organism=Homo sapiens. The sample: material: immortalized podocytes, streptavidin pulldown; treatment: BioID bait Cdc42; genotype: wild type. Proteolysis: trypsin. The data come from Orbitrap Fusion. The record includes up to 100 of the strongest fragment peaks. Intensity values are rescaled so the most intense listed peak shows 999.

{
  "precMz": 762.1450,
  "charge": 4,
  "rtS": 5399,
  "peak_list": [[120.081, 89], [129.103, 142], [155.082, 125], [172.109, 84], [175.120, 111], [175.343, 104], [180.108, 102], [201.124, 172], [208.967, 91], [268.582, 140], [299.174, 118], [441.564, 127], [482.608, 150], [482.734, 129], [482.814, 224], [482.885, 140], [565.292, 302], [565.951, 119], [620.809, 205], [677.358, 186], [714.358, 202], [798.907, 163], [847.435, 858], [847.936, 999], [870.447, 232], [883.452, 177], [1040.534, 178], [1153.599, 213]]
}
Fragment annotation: y(7) at 677.358, y(13) 2+ at 620.809, y(17) 2+ at 798.907, y(18) 2+ at 847.435, y(18) 3+ at 565.292, b(9) at 870.447, b(11) at 1040.534, b(12) at 1153.599, y(1)-H2O at 129.103, a(2) at 201.124, internal-PG at 155.082, internal-GQI at 299.174, y(18) 2+ isotope at 847.936
Ranked matches:
* VEGGVK[+58.0055]GGQIGLQAPGLSVSGPQGHLESGSGK (doubtful, 35%)
Measured neutral mass: 3044.551 Da